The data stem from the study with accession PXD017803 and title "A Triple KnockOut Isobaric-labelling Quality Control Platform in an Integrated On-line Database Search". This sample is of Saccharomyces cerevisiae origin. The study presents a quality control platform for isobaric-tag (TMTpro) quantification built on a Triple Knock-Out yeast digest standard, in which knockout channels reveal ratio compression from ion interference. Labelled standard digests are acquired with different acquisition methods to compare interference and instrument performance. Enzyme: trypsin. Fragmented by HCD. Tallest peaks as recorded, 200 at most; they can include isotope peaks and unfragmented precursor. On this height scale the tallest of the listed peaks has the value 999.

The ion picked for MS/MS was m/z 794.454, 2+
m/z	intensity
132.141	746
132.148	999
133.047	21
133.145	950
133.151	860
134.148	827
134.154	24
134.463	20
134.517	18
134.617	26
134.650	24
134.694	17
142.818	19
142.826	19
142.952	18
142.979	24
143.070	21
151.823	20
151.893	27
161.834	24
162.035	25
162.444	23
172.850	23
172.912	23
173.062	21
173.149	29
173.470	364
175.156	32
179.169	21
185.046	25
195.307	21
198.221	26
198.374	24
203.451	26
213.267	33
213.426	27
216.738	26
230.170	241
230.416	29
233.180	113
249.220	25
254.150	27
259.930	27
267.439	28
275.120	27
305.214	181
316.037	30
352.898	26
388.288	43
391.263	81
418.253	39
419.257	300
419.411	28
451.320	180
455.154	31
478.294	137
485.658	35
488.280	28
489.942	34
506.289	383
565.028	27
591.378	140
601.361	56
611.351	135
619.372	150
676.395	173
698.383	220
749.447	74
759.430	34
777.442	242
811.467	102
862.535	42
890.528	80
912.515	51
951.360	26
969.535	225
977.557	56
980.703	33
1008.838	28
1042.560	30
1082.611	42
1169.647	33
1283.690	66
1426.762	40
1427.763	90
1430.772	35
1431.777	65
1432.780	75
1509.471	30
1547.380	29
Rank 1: (+304.21)-NSIGTLSC(+57.02)K(+304.21) - 99%
Modifications: an iTRAQ 8-plex tag on the N-terminus, carbamidomethylation on C8 and an iTRAQ 8-plex tag on K9; Share of listed intensity explained: 32%; Bonds covered: 8 of 8; From protein: Transcription elongation factor 1 (ELF1, P36053); Location: 42-50; Protein's organism: Saccharomyces cerevisiae; Observed mass: 1586.893 Da
Peak annotations: tag ion = 305.214 | a1 = 391.263 | b1 = 419.257 | y1 = 451.320 | a2 = 478.294 | b2-H2O = 488.280 | b2 = 506.289 | a3 = 591.378 | b3-H2O = 601.361 | y2 = 611.351 | b3 = 619.372 | b4 = 676.395 | y3 = 698.383 | a5 = 749.447 | b5-H2O = 759.430 | b5 = 777.442 | y4 = 811.467 | a6 = 862.535 | b6 = 890.528 | y5 = 912.515 | y6 = 969.535 | b7 = 977.557 | y7 = 1082.611 | y8 = 1169.647